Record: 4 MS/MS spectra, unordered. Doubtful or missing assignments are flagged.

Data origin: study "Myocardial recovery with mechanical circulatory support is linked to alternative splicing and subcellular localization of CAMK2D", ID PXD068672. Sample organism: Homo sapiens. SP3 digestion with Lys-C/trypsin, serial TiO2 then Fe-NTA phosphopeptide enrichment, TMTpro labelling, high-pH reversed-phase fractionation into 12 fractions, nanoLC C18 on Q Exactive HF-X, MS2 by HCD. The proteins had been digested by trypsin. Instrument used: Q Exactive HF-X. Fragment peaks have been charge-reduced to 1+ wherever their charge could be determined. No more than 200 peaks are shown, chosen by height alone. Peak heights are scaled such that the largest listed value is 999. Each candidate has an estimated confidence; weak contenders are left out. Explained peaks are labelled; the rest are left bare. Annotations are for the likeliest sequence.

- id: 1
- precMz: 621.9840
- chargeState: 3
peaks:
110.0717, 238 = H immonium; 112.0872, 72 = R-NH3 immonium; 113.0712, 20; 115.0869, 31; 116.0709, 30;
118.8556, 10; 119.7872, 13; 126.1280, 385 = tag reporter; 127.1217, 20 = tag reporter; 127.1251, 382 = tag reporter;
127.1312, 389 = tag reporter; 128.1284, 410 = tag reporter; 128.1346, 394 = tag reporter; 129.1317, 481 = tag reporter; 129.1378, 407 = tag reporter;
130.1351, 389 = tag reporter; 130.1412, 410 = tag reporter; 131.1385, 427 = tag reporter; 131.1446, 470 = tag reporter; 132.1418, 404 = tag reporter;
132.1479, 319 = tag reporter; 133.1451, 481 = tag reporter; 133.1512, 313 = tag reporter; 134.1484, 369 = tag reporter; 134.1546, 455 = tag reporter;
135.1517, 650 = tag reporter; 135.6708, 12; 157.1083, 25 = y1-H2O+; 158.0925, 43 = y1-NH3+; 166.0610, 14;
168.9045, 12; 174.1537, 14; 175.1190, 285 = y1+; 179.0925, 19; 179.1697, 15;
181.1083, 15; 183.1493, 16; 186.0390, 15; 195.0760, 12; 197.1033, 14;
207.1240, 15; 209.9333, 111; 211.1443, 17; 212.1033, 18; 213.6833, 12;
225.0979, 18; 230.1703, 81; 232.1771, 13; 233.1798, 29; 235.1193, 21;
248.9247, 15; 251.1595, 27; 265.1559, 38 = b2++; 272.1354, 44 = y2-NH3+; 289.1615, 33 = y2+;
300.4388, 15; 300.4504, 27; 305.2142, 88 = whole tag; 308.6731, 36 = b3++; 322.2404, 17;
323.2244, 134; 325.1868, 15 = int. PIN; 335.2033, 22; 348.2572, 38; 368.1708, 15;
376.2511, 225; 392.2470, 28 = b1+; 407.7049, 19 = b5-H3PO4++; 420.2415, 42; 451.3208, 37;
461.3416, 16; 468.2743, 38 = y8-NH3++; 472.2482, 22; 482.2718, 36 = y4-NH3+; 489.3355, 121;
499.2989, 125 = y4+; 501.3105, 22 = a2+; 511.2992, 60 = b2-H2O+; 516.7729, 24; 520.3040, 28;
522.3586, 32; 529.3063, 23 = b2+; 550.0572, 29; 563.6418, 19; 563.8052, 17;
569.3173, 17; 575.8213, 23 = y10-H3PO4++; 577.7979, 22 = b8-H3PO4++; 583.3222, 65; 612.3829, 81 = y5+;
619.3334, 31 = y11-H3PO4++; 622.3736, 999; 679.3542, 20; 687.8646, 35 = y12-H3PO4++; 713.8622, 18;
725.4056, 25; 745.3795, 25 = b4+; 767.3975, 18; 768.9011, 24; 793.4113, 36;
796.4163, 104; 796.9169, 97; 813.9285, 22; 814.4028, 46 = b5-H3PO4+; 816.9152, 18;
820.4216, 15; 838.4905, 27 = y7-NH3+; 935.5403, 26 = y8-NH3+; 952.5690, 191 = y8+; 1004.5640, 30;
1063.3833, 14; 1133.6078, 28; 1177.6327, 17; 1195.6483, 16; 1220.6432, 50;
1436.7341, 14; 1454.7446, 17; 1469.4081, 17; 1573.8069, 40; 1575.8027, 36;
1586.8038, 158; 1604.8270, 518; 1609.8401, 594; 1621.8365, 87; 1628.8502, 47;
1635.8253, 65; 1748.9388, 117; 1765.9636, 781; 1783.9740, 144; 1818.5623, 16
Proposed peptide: [TMTpro]-SHSES[Phospho]PSRLPINR
Assignment confidence: 99%
Formula: C69[13C]7H128N23[15N]2O27P | Theoretical neutral mass: 1862.9325 Da | Error: -1.2 ppm | Matched intensity: 62% | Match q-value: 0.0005 | Taxon: Homo sapiens

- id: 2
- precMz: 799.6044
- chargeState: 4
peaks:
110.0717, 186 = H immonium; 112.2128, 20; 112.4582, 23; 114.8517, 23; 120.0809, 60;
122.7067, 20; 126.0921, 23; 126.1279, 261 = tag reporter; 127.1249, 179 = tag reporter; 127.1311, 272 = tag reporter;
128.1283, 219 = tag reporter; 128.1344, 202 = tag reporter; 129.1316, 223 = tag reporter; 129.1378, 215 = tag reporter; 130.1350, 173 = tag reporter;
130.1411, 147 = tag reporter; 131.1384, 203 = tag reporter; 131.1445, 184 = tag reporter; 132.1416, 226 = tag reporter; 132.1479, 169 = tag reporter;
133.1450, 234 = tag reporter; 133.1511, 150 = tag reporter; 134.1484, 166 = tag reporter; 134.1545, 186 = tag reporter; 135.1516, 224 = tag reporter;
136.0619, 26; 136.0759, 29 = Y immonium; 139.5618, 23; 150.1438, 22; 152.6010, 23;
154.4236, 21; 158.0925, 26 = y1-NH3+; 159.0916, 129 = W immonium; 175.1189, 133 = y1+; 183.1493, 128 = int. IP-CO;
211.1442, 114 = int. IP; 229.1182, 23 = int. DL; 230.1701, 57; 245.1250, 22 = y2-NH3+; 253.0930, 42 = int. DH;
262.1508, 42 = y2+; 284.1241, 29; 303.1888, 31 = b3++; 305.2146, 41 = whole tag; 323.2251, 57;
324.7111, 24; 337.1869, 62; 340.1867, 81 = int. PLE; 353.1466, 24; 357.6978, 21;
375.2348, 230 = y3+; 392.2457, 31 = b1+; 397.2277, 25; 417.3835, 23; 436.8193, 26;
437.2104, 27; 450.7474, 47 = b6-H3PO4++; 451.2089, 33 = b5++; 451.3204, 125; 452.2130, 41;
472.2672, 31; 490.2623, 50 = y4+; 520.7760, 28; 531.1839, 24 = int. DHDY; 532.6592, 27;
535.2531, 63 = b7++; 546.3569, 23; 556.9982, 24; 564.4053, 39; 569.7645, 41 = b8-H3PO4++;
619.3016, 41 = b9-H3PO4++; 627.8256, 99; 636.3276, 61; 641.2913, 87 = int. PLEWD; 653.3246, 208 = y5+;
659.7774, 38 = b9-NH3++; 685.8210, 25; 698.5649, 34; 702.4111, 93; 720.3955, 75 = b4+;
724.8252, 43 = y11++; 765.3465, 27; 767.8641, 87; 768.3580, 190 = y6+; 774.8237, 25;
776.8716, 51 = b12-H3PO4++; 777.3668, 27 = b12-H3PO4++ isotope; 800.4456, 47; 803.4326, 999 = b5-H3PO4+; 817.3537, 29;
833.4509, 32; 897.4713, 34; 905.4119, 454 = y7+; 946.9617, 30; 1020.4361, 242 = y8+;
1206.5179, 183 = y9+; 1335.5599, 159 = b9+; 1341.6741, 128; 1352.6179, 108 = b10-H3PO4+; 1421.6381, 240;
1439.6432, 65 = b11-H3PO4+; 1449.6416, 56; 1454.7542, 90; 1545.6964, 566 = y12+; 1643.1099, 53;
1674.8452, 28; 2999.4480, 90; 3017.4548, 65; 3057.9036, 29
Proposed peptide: [TMTpro]-SGRDT[Phospho]PAS[Phospho]VDSIPLEWDHDYDLSR
Assignment confidence: 99%
Formula: C125[13C]7H202N34[15N]2O52P2 | Theoretical neutral mass: 3194.3920 Da | Error: -1.1 ppm | Matched intensity: 78% | Taxon: Homo sapiens

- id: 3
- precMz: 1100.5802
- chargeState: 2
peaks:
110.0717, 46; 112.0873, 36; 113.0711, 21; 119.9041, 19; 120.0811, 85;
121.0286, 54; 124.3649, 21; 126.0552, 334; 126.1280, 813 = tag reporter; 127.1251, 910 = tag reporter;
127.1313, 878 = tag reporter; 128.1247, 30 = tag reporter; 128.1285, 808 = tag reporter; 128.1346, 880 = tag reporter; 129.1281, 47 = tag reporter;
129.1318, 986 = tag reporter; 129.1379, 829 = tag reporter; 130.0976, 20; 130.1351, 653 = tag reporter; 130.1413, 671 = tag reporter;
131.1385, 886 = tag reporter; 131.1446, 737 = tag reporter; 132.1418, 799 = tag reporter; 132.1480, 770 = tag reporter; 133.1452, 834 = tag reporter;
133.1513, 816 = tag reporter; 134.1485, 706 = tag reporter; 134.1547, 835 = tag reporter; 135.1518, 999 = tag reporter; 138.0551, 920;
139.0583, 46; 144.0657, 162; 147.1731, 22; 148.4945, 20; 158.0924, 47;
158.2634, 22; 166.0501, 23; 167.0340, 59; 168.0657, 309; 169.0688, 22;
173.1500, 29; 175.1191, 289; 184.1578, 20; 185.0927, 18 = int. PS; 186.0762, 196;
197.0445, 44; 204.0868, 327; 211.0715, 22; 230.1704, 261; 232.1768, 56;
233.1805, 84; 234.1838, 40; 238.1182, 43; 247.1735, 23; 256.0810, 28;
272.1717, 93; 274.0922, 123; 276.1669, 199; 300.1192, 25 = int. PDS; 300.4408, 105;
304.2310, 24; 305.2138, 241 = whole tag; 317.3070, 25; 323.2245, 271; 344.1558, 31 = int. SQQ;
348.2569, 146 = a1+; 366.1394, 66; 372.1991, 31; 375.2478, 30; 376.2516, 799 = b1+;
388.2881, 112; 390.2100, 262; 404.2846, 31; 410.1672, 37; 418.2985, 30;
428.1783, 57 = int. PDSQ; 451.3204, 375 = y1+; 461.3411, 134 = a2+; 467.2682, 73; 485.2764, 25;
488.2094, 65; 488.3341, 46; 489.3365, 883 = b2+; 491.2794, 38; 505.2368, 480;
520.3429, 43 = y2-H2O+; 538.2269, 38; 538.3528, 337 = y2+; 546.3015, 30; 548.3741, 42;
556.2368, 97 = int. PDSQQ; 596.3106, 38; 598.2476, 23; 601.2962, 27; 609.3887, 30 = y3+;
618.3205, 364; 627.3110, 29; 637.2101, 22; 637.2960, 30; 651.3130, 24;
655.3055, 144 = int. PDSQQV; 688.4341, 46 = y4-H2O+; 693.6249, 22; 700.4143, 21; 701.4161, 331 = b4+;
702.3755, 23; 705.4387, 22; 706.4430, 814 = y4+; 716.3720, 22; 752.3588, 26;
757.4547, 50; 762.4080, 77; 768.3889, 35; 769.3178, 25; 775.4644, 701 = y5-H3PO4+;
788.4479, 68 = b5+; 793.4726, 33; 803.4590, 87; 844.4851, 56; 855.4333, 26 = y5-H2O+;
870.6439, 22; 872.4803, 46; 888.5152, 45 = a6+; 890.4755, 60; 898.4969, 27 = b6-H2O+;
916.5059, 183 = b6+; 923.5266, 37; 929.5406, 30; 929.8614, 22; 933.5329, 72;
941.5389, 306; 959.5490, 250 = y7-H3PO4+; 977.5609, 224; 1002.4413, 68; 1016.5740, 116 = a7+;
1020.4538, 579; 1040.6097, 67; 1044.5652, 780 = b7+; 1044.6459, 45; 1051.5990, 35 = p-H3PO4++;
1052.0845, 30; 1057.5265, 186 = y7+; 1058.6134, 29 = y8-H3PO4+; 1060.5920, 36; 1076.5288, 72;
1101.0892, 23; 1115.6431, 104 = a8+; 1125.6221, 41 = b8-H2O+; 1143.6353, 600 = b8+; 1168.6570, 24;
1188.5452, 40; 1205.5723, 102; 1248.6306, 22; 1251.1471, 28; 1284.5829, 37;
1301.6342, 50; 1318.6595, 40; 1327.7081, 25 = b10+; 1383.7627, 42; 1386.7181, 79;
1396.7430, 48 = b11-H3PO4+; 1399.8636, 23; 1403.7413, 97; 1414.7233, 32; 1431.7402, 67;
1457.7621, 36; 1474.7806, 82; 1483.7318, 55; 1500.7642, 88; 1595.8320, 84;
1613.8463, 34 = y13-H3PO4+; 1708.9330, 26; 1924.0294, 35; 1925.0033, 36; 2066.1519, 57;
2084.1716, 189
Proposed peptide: [TMTpro]-ALPDSQQVPSS[Phospho]PASK[TMTpro]
Assignment confidence: 75%
Lower-ranked matches: [TMTpro]-ALPDSQQVPS[Phospho]SPASK[TMTpro] (20%)
Taxon: Homo sapiens

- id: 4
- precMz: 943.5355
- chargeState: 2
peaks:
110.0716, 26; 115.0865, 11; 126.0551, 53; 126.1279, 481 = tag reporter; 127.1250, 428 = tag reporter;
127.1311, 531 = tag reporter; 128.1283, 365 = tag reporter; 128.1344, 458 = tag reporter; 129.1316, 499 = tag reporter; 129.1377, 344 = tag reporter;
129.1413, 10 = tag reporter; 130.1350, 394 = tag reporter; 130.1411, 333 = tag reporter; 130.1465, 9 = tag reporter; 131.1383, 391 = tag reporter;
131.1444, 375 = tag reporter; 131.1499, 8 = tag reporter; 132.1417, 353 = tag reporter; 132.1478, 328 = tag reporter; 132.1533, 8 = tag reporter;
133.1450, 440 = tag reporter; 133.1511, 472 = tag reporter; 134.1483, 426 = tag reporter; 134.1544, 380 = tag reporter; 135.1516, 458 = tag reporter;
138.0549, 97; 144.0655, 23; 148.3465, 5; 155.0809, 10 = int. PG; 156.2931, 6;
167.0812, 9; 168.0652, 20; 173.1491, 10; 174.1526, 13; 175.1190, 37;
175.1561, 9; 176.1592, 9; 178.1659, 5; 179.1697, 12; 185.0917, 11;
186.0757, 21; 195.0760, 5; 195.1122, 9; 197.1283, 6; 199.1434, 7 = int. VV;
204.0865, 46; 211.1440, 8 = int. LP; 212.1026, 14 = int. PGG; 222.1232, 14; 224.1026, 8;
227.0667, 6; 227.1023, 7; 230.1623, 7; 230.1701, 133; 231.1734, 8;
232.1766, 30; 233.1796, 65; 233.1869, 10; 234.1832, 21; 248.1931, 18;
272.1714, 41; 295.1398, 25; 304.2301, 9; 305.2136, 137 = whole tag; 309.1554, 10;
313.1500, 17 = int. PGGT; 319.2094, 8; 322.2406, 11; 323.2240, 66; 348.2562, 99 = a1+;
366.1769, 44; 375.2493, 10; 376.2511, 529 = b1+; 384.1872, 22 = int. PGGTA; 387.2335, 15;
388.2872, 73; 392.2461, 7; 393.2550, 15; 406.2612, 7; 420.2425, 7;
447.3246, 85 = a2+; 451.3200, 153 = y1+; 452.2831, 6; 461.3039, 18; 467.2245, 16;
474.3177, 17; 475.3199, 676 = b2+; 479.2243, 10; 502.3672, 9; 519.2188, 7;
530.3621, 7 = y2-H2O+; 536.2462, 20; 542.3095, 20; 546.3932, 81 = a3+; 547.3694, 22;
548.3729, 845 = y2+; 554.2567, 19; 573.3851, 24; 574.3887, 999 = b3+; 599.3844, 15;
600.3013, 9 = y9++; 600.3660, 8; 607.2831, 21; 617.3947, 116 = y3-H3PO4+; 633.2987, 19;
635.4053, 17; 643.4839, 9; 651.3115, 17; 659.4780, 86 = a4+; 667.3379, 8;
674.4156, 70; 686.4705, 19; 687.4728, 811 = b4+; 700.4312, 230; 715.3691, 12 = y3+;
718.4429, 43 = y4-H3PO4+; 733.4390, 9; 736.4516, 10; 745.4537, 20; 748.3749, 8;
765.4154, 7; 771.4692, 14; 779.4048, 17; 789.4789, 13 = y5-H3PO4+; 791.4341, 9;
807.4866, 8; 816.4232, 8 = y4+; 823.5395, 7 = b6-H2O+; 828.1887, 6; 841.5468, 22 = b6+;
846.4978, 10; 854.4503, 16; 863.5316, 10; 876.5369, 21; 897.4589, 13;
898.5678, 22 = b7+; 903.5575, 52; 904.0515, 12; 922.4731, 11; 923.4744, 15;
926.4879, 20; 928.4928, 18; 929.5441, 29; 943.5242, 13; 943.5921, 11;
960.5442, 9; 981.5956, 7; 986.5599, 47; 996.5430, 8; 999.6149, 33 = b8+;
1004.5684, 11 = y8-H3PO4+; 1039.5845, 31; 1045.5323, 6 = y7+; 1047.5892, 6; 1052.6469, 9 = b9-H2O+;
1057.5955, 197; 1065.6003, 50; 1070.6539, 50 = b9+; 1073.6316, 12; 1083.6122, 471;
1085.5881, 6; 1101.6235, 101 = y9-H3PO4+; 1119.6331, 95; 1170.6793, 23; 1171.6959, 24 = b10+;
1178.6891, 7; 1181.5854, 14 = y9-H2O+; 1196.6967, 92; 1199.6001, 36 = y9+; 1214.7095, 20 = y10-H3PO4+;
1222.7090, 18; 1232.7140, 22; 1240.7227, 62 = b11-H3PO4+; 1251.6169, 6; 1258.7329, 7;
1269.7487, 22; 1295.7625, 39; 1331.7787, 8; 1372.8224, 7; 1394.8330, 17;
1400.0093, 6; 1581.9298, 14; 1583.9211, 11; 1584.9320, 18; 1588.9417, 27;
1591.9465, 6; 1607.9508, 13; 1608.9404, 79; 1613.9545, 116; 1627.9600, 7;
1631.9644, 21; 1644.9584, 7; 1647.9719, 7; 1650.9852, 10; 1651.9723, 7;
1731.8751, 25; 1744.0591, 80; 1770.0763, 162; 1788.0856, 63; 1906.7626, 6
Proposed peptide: [TMTpro]-AVVLPGGTATS[Phospho]PK[TMTpro]
Assignment confidence: 90%
Lower-ranked matches: [TMTpro]-AVVLPGGTAT[Phospho]SPK[TMTpro] (5%)
Formula: C69[13C]14H143N16[15N]4O26P | Theoretical neutral mass: 1885.0571 Da | Error: -0.4 ppm | Matched intensity: 76% | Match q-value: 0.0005 | Taxon: Homo sapiens